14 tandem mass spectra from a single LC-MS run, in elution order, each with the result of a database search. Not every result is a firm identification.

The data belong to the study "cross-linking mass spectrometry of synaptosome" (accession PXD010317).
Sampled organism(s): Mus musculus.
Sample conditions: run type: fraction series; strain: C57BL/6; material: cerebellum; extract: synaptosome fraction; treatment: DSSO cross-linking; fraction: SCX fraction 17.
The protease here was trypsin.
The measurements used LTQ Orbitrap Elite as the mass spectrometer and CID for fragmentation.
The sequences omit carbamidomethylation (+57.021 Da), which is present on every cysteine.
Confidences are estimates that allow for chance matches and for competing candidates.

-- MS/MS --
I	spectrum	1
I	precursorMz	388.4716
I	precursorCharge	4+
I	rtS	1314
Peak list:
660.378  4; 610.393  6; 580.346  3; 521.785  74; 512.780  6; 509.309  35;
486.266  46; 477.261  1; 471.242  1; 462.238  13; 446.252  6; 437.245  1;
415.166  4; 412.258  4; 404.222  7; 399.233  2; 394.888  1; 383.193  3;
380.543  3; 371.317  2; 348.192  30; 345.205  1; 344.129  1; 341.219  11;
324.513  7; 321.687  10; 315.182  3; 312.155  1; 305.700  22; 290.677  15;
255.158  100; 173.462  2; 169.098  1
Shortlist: unassigned

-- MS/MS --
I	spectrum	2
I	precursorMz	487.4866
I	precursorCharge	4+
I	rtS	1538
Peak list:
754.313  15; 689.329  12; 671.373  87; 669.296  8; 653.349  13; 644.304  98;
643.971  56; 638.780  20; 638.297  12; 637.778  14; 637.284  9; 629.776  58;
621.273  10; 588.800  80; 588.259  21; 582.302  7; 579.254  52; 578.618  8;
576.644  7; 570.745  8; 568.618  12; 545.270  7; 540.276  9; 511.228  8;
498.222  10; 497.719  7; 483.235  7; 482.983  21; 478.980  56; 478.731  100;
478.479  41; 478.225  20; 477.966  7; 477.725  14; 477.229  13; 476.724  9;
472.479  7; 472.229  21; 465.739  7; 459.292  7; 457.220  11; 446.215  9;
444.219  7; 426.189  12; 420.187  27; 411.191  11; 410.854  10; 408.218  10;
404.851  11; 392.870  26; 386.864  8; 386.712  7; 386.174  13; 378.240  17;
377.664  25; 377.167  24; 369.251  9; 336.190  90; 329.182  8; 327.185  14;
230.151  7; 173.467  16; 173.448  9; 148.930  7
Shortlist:
1) QDAGRQDPGSYTPDSKPK [90%]
Peak labels: 230.151 -> y4++; 327.185 -> y6-H2O++; 336.190 -> y6++; 377.167 -> b7-H2O++; 377.664 -> b7-NH3++; 386.174 -> b7++; 386.712 -> y7++; 392.870 -> y11+++; 426.189 -> b8-NH3++; 457.220 -> internal GRQD; 459.292 -> y4; 482.983 -> p-H2O++++; 483.235 -> p-NH3++++; 497.719 -> b10-H2O++; 511.228 -> b5-NH3; 540.276 -> y10++; 568.618 -> y16+++; 579.254 -> b11-H2O++; 588.259 -> b11++; 588.800 -> y11++; 629.776 -> b12-H2O++; 638.297 -> b6-H2O; 638.780 -> b12++; 671.373 -> y6; 754.313 -> b7-NH3

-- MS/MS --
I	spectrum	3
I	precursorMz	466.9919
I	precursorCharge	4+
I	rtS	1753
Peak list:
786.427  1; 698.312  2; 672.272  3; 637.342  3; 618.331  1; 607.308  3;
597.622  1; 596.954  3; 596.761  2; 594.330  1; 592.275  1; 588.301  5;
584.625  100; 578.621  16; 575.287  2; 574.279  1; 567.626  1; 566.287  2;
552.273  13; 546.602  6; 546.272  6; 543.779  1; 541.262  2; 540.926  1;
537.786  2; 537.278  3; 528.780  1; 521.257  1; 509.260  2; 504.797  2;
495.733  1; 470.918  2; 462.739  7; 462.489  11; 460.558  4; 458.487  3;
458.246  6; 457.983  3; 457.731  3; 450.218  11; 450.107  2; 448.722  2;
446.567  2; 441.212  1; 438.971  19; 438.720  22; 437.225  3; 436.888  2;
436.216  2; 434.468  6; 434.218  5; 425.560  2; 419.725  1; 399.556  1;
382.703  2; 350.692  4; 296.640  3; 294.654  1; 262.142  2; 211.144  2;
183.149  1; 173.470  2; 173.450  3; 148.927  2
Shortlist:
1) LPEDHSLQQTKPEQSK [98%]
Peak labels: 183.149 -> a2; 211.144 -> b2; 294.654 -> y5++; 296.640 -> b5++; 438.720 -> y15++++; 438.971 -> y15++++ isotope; 462.489 -> p-H2O++++; 462.739 -> p-NH3++++; 470.918 -> y12+++; 509.260 -> y13+++; 552.273 -> y14+++; 575.287 -> b10++; 584.625 -> y15+++; 588.301 -> y5; 592.275 -> b5; 637.342 -> y11++

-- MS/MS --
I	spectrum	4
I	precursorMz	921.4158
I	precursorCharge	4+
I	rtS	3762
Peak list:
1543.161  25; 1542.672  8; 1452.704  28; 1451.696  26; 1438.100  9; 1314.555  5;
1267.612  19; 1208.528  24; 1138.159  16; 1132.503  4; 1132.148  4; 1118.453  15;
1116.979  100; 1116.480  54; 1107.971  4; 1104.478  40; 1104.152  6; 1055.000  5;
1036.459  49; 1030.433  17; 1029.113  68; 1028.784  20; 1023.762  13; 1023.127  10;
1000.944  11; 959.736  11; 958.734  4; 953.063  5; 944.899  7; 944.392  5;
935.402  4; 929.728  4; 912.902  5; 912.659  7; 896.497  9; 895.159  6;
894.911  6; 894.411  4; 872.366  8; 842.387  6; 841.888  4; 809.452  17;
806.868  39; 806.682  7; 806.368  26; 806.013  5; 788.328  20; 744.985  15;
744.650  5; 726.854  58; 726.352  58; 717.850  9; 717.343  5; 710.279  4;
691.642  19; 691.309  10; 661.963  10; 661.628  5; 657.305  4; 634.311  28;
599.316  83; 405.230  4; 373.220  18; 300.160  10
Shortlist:
1) HTSSSGAAEGASCSERPAGSLACPSPNCSPLPETPR [90%]
Peak labels: 300.160 -> y5++; 373.220 -> y3; 405.230 -> y7++; 599.316 -> y5; 634.311 -> y11++; 691.309 -> b22+++; 691.642 -> b22+++ isotope; 710.279 -> b15++; 717.343 -> y13-H2O++; 717.850 -> y13-H2O++ isotope; 726.352 -> y13++; 726.854 -> y13++ isotope; 744.650 -> b23+++; 788.328 -> b16++; 806.013 -> b25+++; 806.368 -> y14++; 806.868 -> y14++ isotope; 809.452 -> y7; 841.888 -> y15++; 842.387 -> y15++ isotope; 872.366 -> b18++; 896.497 -> y8; 929.728 -> b28+++; 935.402 -> b20-H2O++; 944.392 -> b20++; 944.899 -> b20++ isotope; 958.734 -> b29+++; 1000.944 -> b21++; 1028.784 -> b31+++; 1029.113 -> b31+++ isotope; 1036.459 -> b22++; 1104.152 -> b33+++; 1107.971 -> b23-NH3++; 1116.480 -> b23++; 1116.979 -> b23++ isotope; 1208.528 -> b25++; 1267.612 -> y11; 1451.696 -> y13; 1452.704 -> y13 isotope; 1542.672 -> b31++; 1543.161 -> b31++ isotope

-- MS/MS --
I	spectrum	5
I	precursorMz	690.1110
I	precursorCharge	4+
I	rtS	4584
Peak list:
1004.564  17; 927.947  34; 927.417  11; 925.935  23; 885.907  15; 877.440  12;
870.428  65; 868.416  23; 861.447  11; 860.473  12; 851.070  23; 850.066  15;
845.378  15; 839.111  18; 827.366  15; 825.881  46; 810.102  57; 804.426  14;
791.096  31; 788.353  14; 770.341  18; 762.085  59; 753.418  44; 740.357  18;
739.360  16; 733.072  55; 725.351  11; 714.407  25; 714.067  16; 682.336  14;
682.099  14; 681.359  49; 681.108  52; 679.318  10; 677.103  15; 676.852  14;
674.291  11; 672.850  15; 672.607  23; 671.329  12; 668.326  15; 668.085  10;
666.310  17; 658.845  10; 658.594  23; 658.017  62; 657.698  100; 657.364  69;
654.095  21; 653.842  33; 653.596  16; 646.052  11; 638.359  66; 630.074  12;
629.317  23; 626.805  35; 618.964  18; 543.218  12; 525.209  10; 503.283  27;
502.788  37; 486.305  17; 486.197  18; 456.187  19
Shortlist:
1) AGGGSGSSGGLGPPGRPYGAIPGQHVTLPR [90%]
Peak labels: 456.187 -> b7-H2O; 486.305 -> y4; 502.788 -> y9++; 543.218 -> b8-H2O; 626.805 -> b16++; 638.359 -> y18+++; 657.364 -> y19+++; 657.698 -> y19+++ isotope; 714.067 -> y21+++; 714.407 -> y21+++ isotope; 733.072 -> y22+++; 753.418 -> y14++; 762.085 -> y23+++; 770.341 -> b11-H2O; 788.353 -> b11; 791.096 -> y24+++; 810.102 -> y25+++; 827.366 -> b12-H2O; 839.111 -> y26+++; 845.378 -> b12; 877.440 -> b21++; 1004.564 -> y9

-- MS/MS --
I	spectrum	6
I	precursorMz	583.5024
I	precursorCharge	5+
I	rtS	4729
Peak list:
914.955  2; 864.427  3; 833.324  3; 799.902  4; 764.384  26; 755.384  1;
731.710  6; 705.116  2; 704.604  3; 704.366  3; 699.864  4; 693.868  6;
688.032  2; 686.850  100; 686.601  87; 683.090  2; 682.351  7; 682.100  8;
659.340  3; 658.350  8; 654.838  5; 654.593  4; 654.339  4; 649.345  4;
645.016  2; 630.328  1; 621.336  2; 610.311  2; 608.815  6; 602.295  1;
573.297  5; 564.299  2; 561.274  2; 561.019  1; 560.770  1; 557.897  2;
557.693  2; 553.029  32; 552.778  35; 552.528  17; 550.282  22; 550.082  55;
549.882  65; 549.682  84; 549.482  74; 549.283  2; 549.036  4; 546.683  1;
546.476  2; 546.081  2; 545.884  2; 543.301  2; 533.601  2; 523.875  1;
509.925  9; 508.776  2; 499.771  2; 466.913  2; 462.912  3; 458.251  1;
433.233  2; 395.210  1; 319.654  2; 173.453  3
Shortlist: unidentified

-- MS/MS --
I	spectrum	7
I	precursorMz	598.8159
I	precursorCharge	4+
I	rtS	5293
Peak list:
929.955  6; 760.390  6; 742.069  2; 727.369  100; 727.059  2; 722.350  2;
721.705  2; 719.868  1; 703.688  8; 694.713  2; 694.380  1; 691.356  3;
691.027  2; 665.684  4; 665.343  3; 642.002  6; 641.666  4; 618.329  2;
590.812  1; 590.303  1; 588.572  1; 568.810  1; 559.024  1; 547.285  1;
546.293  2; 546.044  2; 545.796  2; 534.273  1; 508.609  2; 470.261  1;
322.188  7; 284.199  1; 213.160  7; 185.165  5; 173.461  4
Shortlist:
1) IVADAANVDGRENLVAIHPDFR [90%]
Peak labels: 185.165 -> a2; 213.160 -> b2; 284.199 -> b3; 322.188 -> y2; 470.261 -> b5; 508.609 -> y13+++; 534.273 -> y4; 641.666 -> y17+++; 642.002 -> y17+++ isotope; 665.343 -> y18+++; 691.027 -> b20+++; 691.356 -> b20+++ isotope; 703.688 -> y19+++; 719.868 -> b14++; 727.369 -> y20+++; 760.390 -> y21+++

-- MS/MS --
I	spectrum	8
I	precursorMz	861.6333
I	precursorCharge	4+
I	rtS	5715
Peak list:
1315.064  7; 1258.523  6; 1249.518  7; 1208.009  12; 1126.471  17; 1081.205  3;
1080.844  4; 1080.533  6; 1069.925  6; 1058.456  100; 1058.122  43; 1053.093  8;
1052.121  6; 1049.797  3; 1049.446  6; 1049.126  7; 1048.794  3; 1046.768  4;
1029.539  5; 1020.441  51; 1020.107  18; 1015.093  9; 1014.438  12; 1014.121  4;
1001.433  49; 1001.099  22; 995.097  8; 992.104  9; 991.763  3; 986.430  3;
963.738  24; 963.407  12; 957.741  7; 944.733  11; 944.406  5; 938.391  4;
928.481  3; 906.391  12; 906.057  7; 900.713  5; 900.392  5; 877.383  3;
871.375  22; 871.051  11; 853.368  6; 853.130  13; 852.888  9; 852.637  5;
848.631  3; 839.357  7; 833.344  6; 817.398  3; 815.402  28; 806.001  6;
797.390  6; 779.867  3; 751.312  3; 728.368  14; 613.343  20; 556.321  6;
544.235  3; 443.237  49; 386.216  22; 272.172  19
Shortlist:
1) SLCSEDHDGYYTTTHEAGNLYTLSDGLGNPR [90%]
Peak labels: 272.172 -> y2; 386.216 -> y3; 443.237 -> y4; 556.321 -> y5; 613.343 -> y6; 728.368 -> y7; 751.312 -> b20+++; 797.390 -> y8-H2O; 815.402 -> y8; 839.357 -> b22+++; 906.057 -> b24+++; 906.391 -> b24+++ isotope; 928.481 -> y9; 944.406 -> b25+++; 944.733 -> b25+++ isotope; 963.407 -> b26+++; 963.738 -> b26+++ isotope; 1001.099 -> b27+++; 1001.433 -> b27+++ isotope; 1020.107 -> b28+++; 1020.441 -> b28+++ isotope; 1029.539 -> y10; 1058.122 -> b29+++; 1058.456 -> b29+++ isotope; 1069.925 -> b19++; 1126.471 -> b20++; 1208.009 -> b21++; 1249.518 -> b22-H2O++; 1258.523 -> b22++; 1315.064 -> b23++

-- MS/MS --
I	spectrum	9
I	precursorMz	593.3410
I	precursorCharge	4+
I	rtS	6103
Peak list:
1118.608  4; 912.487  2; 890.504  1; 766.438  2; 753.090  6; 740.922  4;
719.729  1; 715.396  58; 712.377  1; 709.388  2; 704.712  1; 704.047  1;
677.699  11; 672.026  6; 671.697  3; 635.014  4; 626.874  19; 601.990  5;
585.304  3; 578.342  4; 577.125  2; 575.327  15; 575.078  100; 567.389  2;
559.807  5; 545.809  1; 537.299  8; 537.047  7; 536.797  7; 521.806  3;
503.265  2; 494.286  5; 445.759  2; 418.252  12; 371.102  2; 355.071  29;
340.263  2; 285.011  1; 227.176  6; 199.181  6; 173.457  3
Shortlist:
1) LLIQVGHEPMPPTLGTNVLGRK [90%]
Peak labels: 199.181 -> a2; 227.176 -> b2; 340.263 -> b3; 418.252 -> y12+++; 445.759 -> b8++; 494.286 -> b9++; 536.797 -> y20++++; 537.047 -> y20++++ isotope; 537.299 -> y15+++; 559.807 -> b10++; 567.389 -> b5; 578.342 -> y11++; 601.990 -> y17+++; 626.874 -> y12++; 635.014 -> y18+++; 677.699 -> y19+++; 715.396 -> y20+++; 740.922 -> y14++; 753.090 -> y21+++; 890.504 -> b8; 1118.608 -> b10

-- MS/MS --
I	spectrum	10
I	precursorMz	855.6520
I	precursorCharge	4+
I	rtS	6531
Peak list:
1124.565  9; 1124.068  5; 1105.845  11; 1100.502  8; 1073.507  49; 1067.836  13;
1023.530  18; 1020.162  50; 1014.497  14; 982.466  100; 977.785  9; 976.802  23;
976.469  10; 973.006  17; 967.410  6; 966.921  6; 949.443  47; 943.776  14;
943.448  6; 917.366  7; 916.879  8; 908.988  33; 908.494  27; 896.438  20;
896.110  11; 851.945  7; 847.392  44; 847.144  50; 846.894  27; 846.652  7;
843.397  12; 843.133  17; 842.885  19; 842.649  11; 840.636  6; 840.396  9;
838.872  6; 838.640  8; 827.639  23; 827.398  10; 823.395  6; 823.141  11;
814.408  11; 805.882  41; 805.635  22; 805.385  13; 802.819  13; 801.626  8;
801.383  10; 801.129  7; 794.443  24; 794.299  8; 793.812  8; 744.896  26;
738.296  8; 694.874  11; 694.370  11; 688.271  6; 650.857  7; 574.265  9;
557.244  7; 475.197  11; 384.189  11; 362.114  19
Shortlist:
1) NSCIVCNMGHSNTEIDVTSLRTPELTWER [99%]
Peak labels: 362.114 -> b3; 475.197 -> b4; 557.244 -> b5-NH3; 574.265 -> b5; 650.857 -> y10++; 694.370 -> y11++; 694.874 -> y11++ isotope; 738.296 -> b13++; 744.896 -> y12++; 793.812 -> b14-H2O++; 794.299 -> b14-NH3++; 802.819 -> b14++; 805.385 -> y27++++; 805.635 -> y27++++ isotope; 805.882 -> y27++++ 2nd isotope; 814.408 -> y21+++; 851.945 -> y14++; 896.110 -> y23+++; 896.438 -> y23+++ isotope; 908.494 -> y15++; 908.988 -> y15++ isotope; 916.879 -> b16++; 943.776 -> b25+++; 949.443 -> y24+++; 973.006 -> y16++; 982.466 -> y25+++; 1014.497 -> y8-NH3; 1020.162 -> y26+++; 1023.530 -> y17++; 1073.507 -> y27+++; 1124.068 -> y19++; 1124.565 -> y19++ isotope

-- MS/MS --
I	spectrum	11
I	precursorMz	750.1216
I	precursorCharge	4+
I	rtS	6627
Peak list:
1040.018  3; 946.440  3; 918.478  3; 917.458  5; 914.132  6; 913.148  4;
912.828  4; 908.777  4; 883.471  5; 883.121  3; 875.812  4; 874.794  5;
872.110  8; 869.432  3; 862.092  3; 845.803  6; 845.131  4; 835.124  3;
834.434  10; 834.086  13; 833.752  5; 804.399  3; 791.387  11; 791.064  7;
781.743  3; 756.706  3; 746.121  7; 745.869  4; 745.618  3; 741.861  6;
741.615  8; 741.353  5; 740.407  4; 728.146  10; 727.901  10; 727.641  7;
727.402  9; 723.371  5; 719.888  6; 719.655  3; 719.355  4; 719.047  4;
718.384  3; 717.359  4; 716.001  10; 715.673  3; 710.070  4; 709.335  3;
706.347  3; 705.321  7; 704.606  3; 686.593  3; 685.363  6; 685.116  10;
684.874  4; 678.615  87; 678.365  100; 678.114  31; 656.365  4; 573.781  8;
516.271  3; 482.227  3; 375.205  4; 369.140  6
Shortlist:
1) QEQLQLINNQLREEDDKWQDDLAR [55%]
2) none of these [45%]
Peak labels: 369.140 -> b3-NH3; 482.227 -> b4-NH3; 516.271 -> y8++; 573.781 -> y9++; 715.673 -> y17+++; 717.359 -> y6; 723.371 -> b6-NH3; 740.407 -> b6; 745.618 -> p-H2O++++; 745.869 -> p-NH3++++; 746.121 -> p-NH3++++ isotope; 791.064 -> y19+++; 833.752 -> y20+++; 834.086 -> y20+++ isotope; 914.132 -> y22+++; 917.458 -> b15-H2O++

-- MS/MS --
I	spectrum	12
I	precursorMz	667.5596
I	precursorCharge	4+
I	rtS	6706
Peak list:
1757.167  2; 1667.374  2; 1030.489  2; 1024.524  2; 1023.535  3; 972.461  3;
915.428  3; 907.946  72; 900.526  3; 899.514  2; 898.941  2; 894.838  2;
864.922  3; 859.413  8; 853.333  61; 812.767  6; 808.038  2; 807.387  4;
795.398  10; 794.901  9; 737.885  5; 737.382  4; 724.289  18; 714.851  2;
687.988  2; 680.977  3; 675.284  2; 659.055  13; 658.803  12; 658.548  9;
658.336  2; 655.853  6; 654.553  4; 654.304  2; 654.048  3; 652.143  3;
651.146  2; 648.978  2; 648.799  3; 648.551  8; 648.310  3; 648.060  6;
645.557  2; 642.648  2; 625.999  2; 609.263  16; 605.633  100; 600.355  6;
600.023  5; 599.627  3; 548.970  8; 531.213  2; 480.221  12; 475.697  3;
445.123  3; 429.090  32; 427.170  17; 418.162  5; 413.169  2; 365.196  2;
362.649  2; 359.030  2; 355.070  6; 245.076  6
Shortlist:
1) HNLDEDEPEDYELVQIISEDHK [90%]
Peak labels: 245.076 -> internal DE; 362.649 -> b6++; 365.196 -> b3; 418.162 -> b7-H2O++; 427.170 -> b7++; 475.697 -> b8++; 480.221 -> b4; 531.213 -> b9-H2O++; 605.633 -> y15+++; 609.263 -> b5; 655.853 -> y11++; 724.289 -> b6; 737.382 -> y12++; 737.885 -> y12++ isotope; 794.901 -> y13++; 795.398 -> y13++ isotope; 853.333 -> b7; 859.413 -> y14++; 898.941 -> y15-H2O++; 907.946 -> y15++; 972.461 -> y16++

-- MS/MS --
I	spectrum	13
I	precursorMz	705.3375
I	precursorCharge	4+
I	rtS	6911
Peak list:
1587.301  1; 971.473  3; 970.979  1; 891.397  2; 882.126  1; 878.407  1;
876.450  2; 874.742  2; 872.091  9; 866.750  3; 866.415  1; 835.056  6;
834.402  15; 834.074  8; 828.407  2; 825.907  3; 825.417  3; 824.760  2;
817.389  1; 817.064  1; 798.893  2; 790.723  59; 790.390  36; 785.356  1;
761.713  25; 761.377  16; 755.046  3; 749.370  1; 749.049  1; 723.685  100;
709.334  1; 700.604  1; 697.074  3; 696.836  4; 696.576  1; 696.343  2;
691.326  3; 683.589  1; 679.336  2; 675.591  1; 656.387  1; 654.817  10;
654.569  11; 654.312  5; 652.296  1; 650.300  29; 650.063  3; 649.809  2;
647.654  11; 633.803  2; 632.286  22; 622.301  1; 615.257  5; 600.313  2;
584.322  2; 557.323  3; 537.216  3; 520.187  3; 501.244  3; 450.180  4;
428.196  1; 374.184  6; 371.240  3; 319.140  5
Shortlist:
1) GFNMSIPMPGHPVNFSDVTMEQARR [90%]
Peak labels: 319.140 -> b3; 450.180 -> b4; 520.187 -> b5-NH3; 537.216 -> b5; 622.301 -> a6; 632.286 -> b6-H2O; 633.803 -> b12++; 647.654 -> y17+++; 650.300 -> b6; 654.312 -> y23++++; 654.569 -> y23++++ isotope; 654.817 -> y23++++ 2nd isotope; 691.326 -> y18+++; 723.685 -> y19+++; 761.377 -> y20+++; 761.713 -> y20+++ isotope; 790.390 -> y6; 825.417 -> y14++; 834.074 -> y22+++; 834.402 -> y22+++ isotope; 872.091 -> y23+++; 878.407 -> b8; 970.979 -> y17++; 971.473 -> y17++ isotope

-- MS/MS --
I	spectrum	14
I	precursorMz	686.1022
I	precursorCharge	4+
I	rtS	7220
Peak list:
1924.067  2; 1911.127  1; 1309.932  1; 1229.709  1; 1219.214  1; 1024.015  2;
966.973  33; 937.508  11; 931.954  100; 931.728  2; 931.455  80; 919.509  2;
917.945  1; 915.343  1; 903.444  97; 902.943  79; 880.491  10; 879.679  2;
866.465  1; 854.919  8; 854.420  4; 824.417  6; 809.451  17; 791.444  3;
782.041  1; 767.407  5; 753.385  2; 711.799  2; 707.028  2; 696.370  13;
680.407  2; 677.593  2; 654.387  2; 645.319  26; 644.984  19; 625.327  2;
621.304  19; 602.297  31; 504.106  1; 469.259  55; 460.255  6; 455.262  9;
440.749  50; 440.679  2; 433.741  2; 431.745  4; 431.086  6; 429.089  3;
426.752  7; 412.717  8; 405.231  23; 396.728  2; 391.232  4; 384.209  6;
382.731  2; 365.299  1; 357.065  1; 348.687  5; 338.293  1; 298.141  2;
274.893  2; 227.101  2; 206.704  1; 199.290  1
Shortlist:
1) ERIPEALAGPPNDFGLFLSDDDPKK [90%]
Peak labels: 227.101 -> internal PE; 298.141 -> internal PEA; 348.687 -> b6++; 405.231 -> b7++; 431.745 -> b8-H2O++; 440.749 -> b8++; 460.255 -> b9-H2O++; 469.259 -> b9++; 602.297 -> y16+++; 621.304 -> y17+++; 625.327 -> b5; 644.984 -> y18+++; 645.319 -> y18+++ isotope; 696.370 -> b6; 791.444 -> b7-H2O; 809.451 -> b7; 854.420 -> y15++; 854.919 -> y15++ isotope; 880.491 -> b8; 902.943 -> y16++; 903.444 -> y16++ isotope; 919.509 -> b9-H2O; 931.455 -> y17++; 931.954 -> y17++ isotope; 937.508 -> b9; 966.973 -> y18++